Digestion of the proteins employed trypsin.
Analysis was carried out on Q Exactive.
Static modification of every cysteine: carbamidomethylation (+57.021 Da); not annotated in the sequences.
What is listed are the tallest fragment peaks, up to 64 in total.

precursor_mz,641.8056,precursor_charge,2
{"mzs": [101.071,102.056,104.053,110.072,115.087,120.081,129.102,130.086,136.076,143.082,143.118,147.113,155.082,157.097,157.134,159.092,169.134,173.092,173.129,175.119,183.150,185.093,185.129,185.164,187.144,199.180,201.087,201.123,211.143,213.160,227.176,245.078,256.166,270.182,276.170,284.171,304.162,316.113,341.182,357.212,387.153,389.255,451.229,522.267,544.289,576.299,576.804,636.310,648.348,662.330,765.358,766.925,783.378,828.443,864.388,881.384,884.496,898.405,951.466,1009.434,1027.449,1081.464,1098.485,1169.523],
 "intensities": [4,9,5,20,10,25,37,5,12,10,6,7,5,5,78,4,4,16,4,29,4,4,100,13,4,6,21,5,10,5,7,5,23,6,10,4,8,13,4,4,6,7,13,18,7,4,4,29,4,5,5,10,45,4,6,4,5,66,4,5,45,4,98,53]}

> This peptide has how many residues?
It has 11 residues.

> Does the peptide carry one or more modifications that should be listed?
None to report.

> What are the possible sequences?
IAAEDFNAFER
Confidence: 99%

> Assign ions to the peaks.
ion	m/z
imm E	102.06
internal AA-CO	115.09
imm F	120.08
internal AA	143.08
a2	157.13
internal AE-CO	173.09
y1	175.12
b2	185.13
internal AE	201.09
internal ED	245.08
b3	256.17
y2	304.16
internal AED	316.11
internal AAED	387.15
y3	451.23
y4	522.27
y5	636.31
y6	783.38
y7-NH3	881.38
y7	898.41
y8-H2O	1009.43
y8	1027.45
y9-NH3	1081.46
y9	1098.49
y10	1169.52

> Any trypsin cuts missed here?
Zero.